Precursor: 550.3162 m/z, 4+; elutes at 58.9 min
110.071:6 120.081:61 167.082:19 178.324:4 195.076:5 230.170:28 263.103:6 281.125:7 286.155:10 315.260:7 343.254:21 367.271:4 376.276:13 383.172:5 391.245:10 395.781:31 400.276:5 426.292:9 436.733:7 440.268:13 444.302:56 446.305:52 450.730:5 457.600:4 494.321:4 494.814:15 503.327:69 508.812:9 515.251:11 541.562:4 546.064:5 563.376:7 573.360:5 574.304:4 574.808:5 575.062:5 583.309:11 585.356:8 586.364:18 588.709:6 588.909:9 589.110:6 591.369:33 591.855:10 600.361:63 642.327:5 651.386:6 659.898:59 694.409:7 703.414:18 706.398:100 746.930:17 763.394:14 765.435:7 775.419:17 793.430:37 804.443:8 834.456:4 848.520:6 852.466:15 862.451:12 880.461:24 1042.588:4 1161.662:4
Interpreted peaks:
b4 706.398
y5++ 503.327
immonium F 120.081
y8++ 659.898
b2 444.302
y4++ 446.305
b5 793.430
b3 591.369
y3++ 395.781
cleaved tag 230.170
b6 880.461
b1 343.254
internal-S(-h2o)P 167.082
y9++ 703.414
y7++ 586.364
b5-H2O 775.419
y10++ 746.930
y5-NH3++ 494.814
a6 852.466
y8+++ 440.268
y1 376.276
b6-H2O 862.451
y7+++ 391.245
b2-H2O 426.292
y11++ 804.443
internal-S(-h2o)PN 281.125
a1 315.260
a5 765.435
a3 563.376
y9-H2O++ 694.409
y8-NH3++ 651.386
internal-FD 263.103
parent-NH3++++ 546.064
b3-H2O 573.360
y5-H2O++ 494.321
y2++ 367.271
Best hit: (tmt)-LTFDSSFS(-h2o)PNTGK(tmt)K(tmt)
Certainty: 70%
Also possible: (tmt)-LTFDSSFSPNT(-h2o)GK(tmt)K(tmt) (15%)
The fragments leave the site open.
Species: Mus musculus

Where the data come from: The biological source of the sample is Mus musculus. Sample conditions: strain: C57BL/6J; material: quadriceps muscle; extract: TiO2 phosphopeptide enrichment (acetyl-lysine flow-through); sex: male; mixed groups: young, aged, aged + Corylin, pooled reference. The sample was digested using trypsin. MS/MS acquired on Orbitrap Fusion Lumos.